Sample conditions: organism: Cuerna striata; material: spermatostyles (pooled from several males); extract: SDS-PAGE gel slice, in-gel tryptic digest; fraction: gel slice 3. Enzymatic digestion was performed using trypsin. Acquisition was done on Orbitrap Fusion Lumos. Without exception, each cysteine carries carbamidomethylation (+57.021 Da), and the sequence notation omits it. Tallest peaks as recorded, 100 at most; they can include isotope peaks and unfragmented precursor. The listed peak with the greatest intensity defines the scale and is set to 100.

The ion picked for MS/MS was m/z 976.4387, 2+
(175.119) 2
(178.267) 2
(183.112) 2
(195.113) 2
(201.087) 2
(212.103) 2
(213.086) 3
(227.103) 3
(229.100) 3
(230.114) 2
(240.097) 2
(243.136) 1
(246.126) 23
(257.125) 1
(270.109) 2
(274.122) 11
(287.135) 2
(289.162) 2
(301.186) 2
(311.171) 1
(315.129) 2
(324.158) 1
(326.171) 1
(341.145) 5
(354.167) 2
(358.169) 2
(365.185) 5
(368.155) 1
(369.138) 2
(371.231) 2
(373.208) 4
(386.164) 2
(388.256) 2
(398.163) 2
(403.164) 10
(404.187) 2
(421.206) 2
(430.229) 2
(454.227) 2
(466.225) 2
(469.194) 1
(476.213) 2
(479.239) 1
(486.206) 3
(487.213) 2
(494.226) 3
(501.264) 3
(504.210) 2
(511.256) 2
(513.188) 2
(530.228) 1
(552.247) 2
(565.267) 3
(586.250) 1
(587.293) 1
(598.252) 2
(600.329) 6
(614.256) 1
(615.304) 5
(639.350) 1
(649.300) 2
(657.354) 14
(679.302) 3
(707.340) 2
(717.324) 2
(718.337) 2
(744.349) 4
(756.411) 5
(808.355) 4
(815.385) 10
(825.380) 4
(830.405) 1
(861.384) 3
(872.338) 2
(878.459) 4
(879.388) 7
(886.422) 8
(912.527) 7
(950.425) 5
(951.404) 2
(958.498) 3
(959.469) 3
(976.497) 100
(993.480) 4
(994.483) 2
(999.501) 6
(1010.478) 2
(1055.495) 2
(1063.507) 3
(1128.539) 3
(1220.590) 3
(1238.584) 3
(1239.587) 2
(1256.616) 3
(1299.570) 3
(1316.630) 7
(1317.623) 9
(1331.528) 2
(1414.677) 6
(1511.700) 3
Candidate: CLETQQELAAENAEM(ox)AK
Conf.: very strong
Other candidates: n/a
Formula: C78H130N22O32S2
Calculated monoisotopic mass: 1950.8663 Da
Error: -1.8 ppm
Intensity explained: 32%
Bond coverage: 11 of 16
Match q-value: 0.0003
Measured neutral mass: 1950.863 Da
Order not fixed by the main ion series: C1-L2, Q5-E7, M15-K17
Ion assignments: 246.13 (a2), 274.12 (b2), 301.19 (y3-CH4SO), 315.13 (int AEN), 358.17 (int TQQ), 365.19 (y3), 368.16 (int QQE-H2O), 386.16 (int QQE), 403.16 (b3), 430.23 (y4-CH4SO), 476.21 (y4-H2O), 486.21 (b4-H2O), 487.21 (int ETQQ), 494.23 (y4), 501.26 (y5-CH4SO), 504.21 (b4), 565.27 (y5), 614.26 (b5-H2O), 615.30 (y6-CH4SO), 679.30 (y6), 744.35 (y7-CH4SO), 808.36 (y7), 815.39 (y8-CH4SO), 861.38 (y8-H2O), 872.34 (b7-NH3), 879.39 (y8), 886.42 (y9-CH4SO), 950.43 (y9), 1063.51 (y10), 1256.62 (y12-CH4SO)